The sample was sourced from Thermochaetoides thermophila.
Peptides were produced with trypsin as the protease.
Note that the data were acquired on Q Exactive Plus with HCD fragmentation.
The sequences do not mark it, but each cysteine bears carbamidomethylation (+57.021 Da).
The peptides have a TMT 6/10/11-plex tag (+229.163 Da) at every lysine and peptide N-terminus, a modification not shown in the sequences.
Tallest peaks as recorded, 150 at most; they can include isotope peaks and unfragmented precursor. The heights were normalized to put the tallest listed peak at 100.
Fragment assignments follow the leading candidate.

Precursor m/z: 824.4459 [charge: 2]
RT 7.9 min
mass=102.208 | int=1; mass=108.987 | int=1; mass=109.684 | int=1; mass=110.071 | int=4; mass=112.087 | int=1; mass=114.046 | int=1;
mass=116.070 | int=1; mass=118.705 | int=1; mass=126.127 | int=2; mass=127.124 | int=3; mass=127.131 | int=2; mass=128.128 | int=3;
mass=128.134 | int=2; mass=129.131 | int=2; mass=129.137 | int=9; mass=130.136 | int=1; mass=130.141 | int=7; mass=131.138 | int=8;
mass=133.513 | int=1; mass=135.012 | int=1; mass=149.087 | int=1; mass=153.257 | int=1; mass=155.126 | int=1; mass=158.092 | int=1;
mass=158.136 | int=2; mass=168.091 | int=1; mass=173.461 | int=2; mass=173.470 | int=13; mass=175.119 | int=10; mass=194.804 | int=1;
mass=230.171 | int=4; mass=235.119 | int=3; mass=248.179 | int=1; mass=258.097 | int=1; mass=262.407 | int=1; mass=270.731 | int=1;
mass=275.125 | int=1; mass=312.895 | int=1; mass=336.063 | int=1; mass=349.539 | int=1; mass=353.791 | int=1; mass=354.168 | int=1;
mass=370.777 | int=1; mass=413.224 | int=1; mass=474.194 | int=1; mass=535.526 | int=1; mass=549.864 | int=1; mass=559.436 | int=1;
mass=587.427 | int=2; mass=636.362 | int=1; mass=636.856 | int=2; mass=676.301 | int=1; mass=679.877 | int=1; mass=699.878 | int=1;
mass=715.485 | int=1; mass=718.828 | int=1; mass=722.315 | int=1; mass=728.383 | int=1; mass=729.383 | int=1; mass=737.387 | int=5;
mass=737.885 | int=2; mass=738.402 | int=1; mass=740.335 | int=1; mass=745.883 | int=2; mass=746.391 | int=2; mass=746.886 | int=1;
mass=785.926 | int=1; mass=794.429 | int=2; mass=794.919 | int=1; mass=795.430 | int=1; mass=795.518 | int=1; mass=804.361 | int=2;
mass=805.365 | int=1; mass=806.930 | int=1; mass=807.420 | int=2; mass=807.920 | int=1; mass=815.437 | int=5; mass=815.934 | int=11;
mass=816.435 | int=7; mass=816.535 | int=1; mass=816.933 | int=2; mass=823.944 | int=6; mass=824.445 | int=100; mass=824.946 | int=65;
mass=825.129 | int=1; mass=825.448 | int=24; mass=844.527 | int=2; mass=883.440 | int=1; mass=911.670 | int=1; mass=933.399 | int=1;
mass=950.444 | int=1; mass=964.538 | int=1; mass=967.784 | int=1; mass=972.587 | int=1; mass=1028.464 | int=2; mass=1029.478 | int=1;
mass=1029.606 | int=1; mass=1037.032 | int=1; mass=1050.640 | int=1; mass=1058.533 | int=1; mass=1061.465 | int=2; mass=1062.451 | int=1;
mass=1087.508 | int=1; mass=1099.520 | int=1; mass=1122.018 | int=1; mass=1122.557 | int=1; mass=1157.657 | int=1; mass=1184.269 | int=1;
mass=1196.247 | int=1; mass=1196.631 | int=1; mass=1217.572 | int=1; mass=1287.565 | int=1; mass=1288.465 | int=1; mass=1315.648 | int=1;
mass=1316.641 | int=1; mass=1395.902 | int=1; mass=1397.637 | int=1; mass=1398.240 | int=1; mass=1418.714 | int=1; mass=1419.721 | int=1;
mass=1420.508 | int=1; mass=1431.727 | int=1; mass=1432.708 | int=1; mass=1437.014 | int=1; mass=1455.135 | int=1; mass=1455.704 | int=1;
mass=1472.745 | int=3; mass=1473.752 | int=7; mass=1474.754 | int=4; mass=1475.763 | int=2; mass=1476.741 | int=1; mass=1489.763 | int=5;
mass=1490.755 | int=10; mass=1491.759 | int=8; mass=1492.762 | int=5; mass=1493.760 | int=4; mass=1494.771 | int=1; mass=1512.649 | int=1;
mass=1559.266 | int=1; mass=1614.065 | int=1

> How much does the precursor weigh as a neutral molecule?
1646.877 Da [(m/z − 1.00728) × 2].

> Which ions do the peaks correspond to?
175.119: y1 +R
676.301: y6
804.361: y7 +Q
933.399: y8 +E
1061.465: y9 +Q
587.427: b1 +K
715.485: b2 +Q
844.527: b3 +E
972.587: b4 +Q
1029.606: b5 +G
1157.657: b6 +Q
636.362: b7++ +N
679.877: b8++ +S
1473.752: b9 +D
737.387: b9++
158.092: y1-NH3
474.194: y4-NH3
728.383: b9-H2O++
559.436: a1
816.535: a3
815.437: precursor-H2O++
815.934: precursor-NH3++
824.445: precursor++
112.087: immonium R-NH3
230.171: whole tag
126.127: tag reporter
127.124: tag reporter
127.131: tag reporter
128.128: tag reporter
128.134: tag reporter
129.131: tag reporter
129.137: tag reporter
130.136: tag reporter
130.141: tag reporter
131.138: tag reporter
737.885: b9++ isotope
805.365: y7 isotope
816.435: precursor-NH3++ isotope
816.933: precursor-NH3++ 2nd isotope
824.946: precursor++ isotope
825.448: precursor++ 2nd isotope
1474.754: b9 isotope
1475.763: b9 2nd isotope

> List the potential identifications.
KQEQGQNSDR, 99%

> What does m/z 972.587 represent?
The ion at m/z 972.587 is b4, corresponding to the first 4 residues (KQEQ), charge 1+.